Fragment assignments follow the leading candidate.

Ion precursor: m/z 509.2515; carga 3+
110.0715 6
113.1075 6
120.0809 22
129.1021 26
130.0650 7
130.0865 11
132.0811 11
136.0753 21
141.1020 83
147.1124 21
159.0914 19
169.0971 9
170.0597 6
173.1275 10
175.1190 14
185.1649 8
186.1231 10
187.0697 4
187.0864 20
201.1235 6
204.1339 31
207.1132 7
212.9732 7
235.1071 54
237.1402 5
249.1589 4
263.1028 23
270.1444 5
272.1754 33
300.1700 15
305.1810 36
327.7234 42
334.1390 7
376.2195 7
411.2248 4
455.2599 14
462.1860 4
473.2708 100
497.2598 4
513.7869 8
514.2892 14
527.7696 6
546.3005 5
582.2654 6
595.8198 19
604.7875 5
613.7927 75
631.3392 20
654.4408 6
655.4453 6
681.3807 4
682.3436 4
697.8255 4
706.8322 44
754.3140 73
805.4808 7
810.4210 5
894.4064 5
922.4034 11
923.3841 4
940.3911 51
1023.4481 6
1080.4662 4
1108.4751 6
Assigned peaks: y1 +K (147.1124); y2 +G (204.1339); y3 +T (305.1810); y4 +A (376.2195); y5 +P (473.2708); y5++ (237.1402); y9++ (527.7696); y11++ +GD (613.7927); y12++ +W (706.8322); b2 +LW (300.1700); y1-H2O (129.1021); y1-NH3 (130.0865); y2-H2O (186.1231); y5-H2O (455.2599); y11-H2O++ (604.7875); y12-H2O++ (697.8255); a2 (272.1754); int. PA-CO (141.1020); int. PA (169.0971); int. FD-CO (235.1071); int. FD (263.1028); int. PAT (270.1444); int. DRYF (582.2654); F immonium (120.0809); Y immonium (136.0753); W immonium (159.0914)
What it could be: {"LWGDRYFDPATGK": "firm"}
PTMs: none | Calculated mass: 1524.7361 Da | Precursor error: -2.3 ppm | Share of listed intensity explained: 61% | From protein: Elongation factor 2 (EEF2, Q3SYU2) | Organism: Bos taurus

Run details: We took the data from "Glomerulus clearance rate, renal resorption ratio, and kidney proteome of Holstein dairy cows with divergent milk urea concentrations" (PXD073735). The sample comes from Bos taurus. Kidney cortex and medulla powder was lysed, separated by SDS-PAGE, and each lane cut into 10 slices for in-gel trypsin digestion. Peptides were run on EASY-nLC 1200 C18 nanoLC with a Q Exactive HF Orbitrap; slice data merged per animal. Experimental condition: strain: German Holstein; material: kidney cortex and medulla; medium: total mixed ration, 15% crude protein. Cleaved with trypsin. Instrument | Q Exactive HF.